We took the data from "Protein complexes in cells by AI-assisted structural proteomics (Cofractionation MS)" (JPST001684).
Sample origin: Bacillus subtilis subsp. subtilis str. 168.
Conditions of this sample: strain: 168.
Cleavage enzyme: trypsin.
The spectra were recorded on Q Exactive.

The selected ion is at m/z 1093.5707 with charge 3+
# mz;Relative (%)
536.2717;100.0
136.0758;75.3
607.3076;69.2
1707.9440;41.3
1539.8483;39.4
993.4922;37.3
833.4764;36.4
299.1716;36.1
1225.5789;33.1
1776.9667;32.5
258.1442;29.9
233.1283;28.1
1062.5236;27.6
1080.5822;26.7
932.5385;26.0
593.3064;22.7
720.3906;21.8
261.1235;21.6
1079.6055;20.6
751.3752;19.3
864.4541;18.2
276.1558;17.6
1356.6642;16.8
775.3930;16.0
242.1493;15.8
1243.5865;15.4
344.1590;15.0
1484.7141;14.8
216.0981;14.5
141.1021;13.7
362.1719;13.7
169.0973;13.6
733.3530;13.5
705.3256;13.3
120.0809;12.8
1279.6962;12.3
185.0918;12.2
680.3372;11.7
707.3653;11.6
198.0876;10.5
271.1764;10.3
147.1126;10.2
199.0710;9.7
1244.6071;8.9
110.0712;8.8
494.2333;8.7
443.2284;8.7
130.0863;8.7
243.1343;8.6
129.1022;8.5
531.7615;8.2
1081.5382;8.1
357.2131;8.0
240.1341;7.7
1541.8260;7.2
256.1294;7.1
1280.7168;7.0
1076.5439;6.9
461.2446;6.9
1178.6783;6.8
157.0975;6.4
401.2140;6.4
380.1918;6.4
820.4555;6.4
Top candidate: IEHNVSALESYIQSPAPYTVFVLLAPYEK (prob. 99%)
Monoisotopic mass: 3277.6911 Da
Precursor error: -0.2 ppm
Share of listed intensity explained: 82%
Measured neutral mass: 3277.690 Da
Stretches of unproven order: I1-E2, S10-Y11, P15-A16, P17-T19, P26-Y27
Matched peaks: 147.1126 [y1], 276.1558 [y2], 536.2717 [y4], 607.3076 [y5], 720.3906 [y6], 833.4764 [y7], 932.5385 [y8], 1079.6055 [y9], 1178.6783 [y10], 1539.8483 [y13], 1707.9440 [y15], 243.1343 [b2], 380.1918 [b3], 494.2333 [b4], 593.3064 [b5], 680.3372 [b6], 751.3752 [b7], 864.4541 [b8], 993.4922 [b9], 1243.5865 [b11], 1356.6642 [b12], 1484.7141 [b13], 129.1022 [y1-H2O], 130.0863 [y1-NH3], 258.1442 [y2-H2O], 1776.9667 [y16-H2O], 733.3530 [b7-H2O], 1062.5236 [b10-H2O], 531.7615 [b10-H2O²⁺], 1225.5789 [b11-H2O], 141.1021 [int(PA-CO)], 157.0975 [int(SP-CO)], 169.0973 [int(PA)], 185.0918 [int(SP)], 198.0876 [int(QS-H2O)], 216.0981 [int(QS)], 233.1283 [int(PY-CO)], 242.1493 [int(IQ)], 256.1294 [int(SPA)], 261.1235 [int(PY)], 344.1590 [int(PYT-H2O)], 362.1719 [int(PYT)], 110.0712 [H immonium], 120.0809 [F immonium], 136.0758 [Y immonium]